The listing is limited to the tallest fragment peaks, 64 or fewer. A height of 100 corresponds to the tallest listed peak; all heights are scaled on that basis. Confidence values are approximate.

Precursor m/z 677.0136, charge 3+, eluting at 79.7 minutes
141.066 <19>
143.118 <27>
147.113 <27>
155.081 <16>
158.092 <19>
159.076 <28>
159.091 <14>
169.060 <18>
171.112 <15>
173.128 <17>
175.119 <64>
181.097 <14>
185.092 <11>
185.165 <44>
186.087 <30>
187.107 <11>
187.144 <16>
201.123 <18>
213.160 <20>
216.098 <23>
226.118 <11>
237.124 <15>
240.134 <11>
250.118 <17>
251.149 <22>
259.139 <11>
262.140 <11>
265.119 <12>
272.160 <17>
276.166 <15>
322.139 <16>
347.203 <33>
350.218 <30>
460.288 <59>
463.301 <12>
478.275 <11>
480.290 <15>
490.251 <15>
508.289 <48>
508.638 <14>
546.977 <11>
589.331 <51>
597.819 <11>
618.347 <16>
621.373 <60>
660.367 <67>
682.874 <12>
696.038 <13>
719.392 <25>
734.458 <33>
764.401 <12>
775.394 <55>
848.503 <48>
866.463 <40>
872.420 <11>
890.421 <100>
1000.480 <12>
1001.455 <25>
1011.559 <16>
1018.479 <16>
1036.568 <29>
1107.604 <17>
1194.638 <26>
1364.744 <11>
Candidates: {"ANNTTYGLSAGIFTKDLDK": "99%"}
Elemental formula: C89H141N23O31 | Calculated mass: 2028.0164 Da | Precursor error: +1.3 ppm | Explained intensity: 23% | Cleavages seen: 12 of 18 | Species: Equus caballus
Ion assignments:
141.066 <19> = unassigned
143.118 <27> = unassigned
147.113 <27> = y1
155.081 <16> = unassigned
158.092 <19> = a2
159.076 <28> = unassigned
159.091 <14> = unassigned
169.060 <18> = b2-NH3
171.112 <15> = unassigned
173.128 <17> = unassigned
175.119 <64> = unassigned
181.097 <14> = unassigned
185.092 <11> = unassigned
185.165 <44> = unassigned
186.087 <30> = b2
187.107 <11> = unassigned
187.144 <16> = unassigned
201.123 <18> = unassigned
213.160 <20> = unassigned
216.098 <23> = internal-SAG
226.118 <11> = unassigned
237.124 <15> = unassigned
240.134 <11> = unassigned
250.118 <17> = unassigned
251.149 <22> = unassigned
259.139 <11> = unassigned
262.140 <11> = y2
265.119 <12> = unassigned
272.160 <17> = unassigned
276.166 <15> = unassigned
322.139 <16> = internal-TYG
347.203 <33> = unassigned
350.218 <30> = unassigned
460.288 <59> = unassigned
463.301 <12> = unassigned
478.275 <11> = unassigned
480.290 <15> = unassigned
490.251 <15> = y4
508.289 <48> = unassigned
508.638 <14> = unassigned
546.977 <11> = unassigned
589.331 <51> = unassigned
597.819 <11> = y11²⁺
618.347 <16> = y5
621.373 <60> = unassigned
660.367 <67> = unassigned
682.874 <12> = y13²⁺
696.038 <13> = unassigned
719.392 <25> = y6
734.458 <33> = unassigned
764.401 <12> = y14²⁺
775.394 <55> = unassigned
848.503 <48> = unassigned
866.463 <40> = y7
872.420 <11> = unassigned
890.421 <100> = unassigned
1000.480 <12> = unassigned
1001.455 <25> = unassigned
1011.559 <16> = unassigned
1018.479 <16> = unassigned
1036.568 <29> = y9
1107.604 <17> = y10
1194.638 <26> = y11
1364.744 <11> = y13
Probably mixed in: SAIVHLINYQDDAELATR (3+, m/z 677.02): 159.076 [b2]; 175.119 [y1]; 272.160 [b3]; 276.166 [y2]; 347.203 [y3]; 460.288 [y4]; 508.289 [b5]; 589.331 [y5]; 621.373 [b6]; 660.367 [y6]; 734.458 [b7]; 775.394 [y7]; 848.503 [b8]; 890.421 [y8]; 1011.559 [b9]; 1018.479 [y9]

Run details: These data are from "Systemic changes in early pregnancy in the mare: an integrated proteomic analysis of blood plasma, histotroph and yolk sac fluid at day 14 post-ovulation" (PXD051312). Sample from Equus caballus. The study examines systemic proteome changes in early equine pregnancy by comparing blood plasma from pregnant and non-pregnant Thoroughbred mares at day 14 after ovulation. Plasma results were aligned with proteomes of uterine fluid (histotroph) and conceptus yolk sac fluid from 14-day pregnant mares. Peptides were produced with trypsin as the protease. Dissociation method: HCD.